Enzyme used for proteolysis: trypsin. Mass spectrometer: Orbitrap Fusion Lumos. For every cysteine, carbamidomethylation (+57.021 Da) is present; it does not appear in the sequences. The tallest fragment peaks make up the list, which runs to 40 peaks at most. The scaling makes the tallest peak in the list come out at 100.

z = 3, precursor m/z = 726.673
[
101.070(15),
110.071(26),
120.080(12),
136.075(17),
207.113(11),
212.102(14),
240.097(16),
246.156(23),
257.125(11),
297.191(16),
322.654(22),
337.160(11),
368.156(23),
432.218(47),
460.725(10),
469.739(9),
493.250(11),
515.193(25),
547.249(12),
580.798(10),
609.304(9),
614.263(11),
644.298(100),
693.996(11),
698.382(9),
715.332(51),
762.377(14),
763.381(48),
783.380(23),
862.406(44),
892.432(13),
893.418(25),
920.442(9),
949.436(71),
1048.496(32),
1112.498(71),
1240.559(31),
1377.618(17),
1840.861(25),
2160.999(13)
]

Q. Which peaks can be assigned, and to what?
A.
  246.16 y2
  432.22 y4
  547.25 y5
  644.30 y6
  322.65 y6 2+
  715.33 y7
  862.41 y8
  949.44 y9
  1112.50 y10
  1240.56 y11
  1377.62 y12
  257.13 b2
  240.10 b2-NH3
  368.16 b3-NH3
  515.19 b4-NH3
  614.26 b5-NH3
  783.38 b7-H2O
  920.44 b8-H2O
  460.73 b8-H2O 2+
  1048.50 b9-H2O
  101.07 a1
  337.16 internal-AHQ
  110.07 immonium H
  120.08 immonium F
  136.08 immonium Y

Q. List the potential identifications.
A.
1. QQQM[+15.9949]VVAHQYSFAPDGEAR | 99%

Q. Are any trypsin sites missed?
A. No.

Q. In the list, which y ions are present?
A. y2, y4, y5, y6, y7, y8, y9, y10, y11 and y12.

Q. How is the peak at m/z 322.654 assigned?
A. The ion observed at m/z 322.654 is y6 2+. It represents the last 6 residues (PDGEAR), charge 2+.

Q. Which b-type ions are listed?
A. b2.